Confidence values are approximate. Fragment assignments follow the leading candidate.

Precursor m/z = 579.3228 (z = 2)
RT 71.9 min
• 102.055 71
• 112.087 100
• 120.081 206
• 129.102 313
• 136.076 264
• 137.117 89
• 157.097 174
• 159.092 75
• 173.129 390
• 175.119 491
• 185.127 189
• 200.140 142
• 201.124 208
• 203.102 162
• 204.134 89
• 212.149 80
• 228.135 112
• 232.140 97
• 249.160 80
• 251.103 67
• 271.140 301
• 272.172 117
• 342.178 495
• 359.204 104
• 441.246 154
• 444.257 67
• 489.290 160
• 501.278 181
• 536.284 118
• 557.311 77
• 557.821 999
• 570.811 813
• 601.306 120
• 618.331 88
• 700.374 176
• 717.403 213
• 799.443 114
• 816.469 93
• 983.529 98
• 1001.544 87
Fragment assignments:
175.12  y1
489.29  y4
618.33  y5
717.40  y6
359.20  y6++
816.47  y7
444.26  y8++
1001.54  y9
501.28  y9++
157.10  b1
271.14  b2
342.18  b3
441.25  b4
983.53  b9
601.31  y5-NH3
700.37  y6-NH3
799.44  y7-NH3
129.10  a1
570.81  precursor-NH3++
102.06  imm(E)
112.09  imm(R-NH3)
Proposed peptide: (carb)-INAVVETGRR
P(correct): 99%
Calculated monoisotopic mass: 1156.6313 Da
Precursor mass error: -0.2 ppm
Explained intensity: 55%
Backbone bonds with an ion: 7 of 9
Precursor neutral mass: 1156.631 Da

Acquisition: Species: Homo sapiens. Conditions of this sample: material: cells; strain: 143B.TK- and its rho0 derivative (mixed); method: SILAC labelling, Q Exactive; silac mix: rho0 cells versus parental 143B.TK- cells. Digestion: trypsin. Precursor fragmentation: HCD.